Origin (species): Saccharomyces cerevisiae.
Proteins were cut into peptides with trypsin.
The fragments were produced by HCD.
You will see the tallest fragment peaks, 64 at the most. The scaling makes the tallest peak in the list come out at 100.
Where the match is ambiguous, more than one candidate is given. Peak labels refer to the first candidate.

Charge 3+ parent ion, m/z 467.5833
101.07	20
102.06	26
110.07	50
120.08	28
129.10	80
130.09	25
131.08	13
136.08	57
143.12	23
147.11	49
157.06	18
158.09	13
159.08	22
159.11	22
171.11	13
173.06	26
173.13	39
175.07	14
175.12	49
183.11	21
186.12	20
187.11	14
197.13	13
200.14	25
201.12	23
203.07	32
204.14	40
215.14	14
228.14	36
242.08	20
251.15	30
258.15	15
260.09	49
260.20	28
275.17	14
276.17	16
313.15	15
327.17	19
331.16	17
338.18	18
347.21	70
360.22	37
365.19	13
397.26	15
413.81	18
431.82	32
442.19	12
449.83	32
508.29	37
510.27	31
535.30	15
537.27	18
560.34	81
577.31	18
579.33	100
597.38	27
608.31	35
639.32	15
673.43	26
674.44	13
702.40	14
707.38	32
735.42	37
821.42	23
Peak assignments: 175.12 y(1) | 276.17 y(2) | 347.21 y(3) | 510.27 y(4) | 639.32 y(5) | 228.14 b(2) | 365.19 b(3) | 535.30 b(5) | 158.09 y(1)-17 | 200.14 a(2) | 102.06 immonium E | 110.07 immonium H | 136.08 immonium Y
Best candidate: LNHLGLNEYATR (prob. 99%)
Modified residues: none; Theoretical neutral mass: 1399.7208 Da; Error: +5.2 ppm; Explained intensity: 23%; Cleavages seen: 8 of 11; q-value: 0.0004; From protein: Isocitrate dehydrogenase [NAD] subunit 1, mitochondrial (IDH1, P28834); Residues: 310-321; Measured neutral mass: 1399.728 Da; Order not shown by the fragments: L1-N2, L4-G5, L6-N7